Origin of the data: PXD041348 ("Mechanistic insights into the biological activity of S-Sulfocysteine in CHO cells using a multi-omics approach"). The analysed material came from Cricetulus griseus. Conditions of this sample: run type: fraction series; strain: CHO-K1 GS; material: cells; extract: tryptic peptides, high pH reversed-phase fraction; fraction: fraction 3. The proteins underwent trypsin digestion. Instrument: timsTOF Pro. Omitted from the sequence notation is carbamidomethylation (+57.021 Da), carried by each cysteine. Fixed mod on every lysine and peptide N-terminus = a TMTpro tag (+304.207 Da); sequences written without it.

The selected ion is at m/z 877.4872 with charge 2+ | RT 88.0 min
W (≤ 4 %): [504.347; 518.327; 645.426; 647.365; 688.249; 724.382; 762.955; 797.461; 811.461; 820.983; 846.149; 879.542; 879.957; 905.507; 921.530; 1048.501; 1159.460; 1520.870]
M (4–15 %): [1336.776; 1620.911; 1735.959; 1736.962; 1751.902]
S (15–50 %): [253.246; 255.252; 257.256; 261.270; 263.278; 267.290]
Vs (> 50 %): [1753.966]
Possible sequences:
1. NVEWAKPSTN - very likely
Modifications: only the fixed ones
Elemental formula: C66[13C]14H126N16[15N]4O23
Error: -3.3 ppm
Intensity explained: 40%
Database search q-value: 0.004
Neutral mass: 1752.960 Da
Residues the ladder does not order: N1-V2, A5-K6, P7-S8
Fragment matches:
518.327,b2
647.365,b3
811.461,b9++
921.530,y6
1336.776,b6
1520.870,b8
1753.966,prec